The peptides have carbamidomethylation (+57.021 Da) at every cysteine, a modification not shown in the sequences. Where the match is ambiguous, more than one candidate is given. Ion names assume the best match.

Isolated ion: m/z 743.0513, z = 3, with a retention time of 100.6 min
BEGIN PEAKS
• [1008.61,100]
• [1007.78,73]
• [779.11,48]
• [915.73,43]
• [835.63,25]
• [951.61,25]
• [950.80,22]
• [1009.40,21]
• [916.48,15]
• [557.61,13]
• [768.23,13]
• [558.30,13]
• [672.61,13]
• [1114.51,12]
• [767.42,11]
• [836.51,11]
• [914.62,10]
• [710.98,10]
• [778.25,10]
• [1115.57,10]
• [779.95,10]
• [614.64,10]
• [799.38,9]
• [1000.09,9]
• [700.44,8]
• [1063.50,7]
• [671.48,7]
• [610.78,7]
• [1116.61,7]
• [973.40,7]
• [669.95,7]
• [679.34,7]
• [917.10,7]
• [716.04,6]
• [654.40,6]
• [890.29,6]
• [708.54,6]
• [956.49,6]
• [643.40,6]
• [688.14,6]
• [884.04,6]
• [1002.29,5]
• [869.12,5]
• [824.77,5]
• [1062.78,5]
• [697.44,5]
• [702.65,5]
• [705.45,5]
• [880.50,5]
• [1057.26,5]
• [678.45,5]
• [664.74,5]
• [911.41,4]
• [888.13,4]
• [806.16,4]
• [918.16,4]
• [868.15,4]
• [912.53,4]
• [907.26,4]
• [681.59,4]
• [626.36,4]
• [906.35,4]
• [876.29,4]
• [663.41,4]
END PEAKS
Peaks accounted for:
| m/z | ion |
|---|---|
| 767.42 | y6 |
| 880.50 | y7 |
| 1114.51 | y9 |
| 614.64 | y10(2+) |
| 779.11 | y13(2+) |
| 835.63 | y14(2+) |
| 915.73 | y15(2+) |
| 950.80 | y16(2+) |
| 1007.78 | y17(2+) |
| 672.61 | y17(3+) |
| 558.30 | b5 |
| 671.48 | b6 |
| 799.38 | b14(2+) |
| 1115.57 | y9+i |
First choice: LVNACLAEELPHIHAFEQK[Label:13C(6)15N(2)] (prob. 0.99)
PTMs: a heavy SILAC label on K19
Theoretical neutral mass: 2226.1347 Da
Explained intensity: 40%
Bond coverage: 10 of 18
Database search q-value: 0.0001
Organism: Homo sapiens
Order not fixed by the main ion series: L1-V2, A7-E9, P11-H12, A15-K19

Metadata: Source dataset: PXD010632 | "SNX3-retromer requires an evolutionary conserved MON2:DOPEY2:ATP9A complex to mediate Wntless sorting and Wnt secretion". The origin of the sample is Homo sapiens. Experimental condition: strain: RPE-1; material: cell lysate; extract: GFP nanotrap immunoprecipitation; silac channels: GFP (light), GFP-SNX3 (medium), GFP-SNX12 (heavy). Peptides were generated by digestion with trypsin. MS instrument: LTQ Orbitrap Velos | fragmentation: CID. The fragment scans are low resolution (about ±0.5 m/z).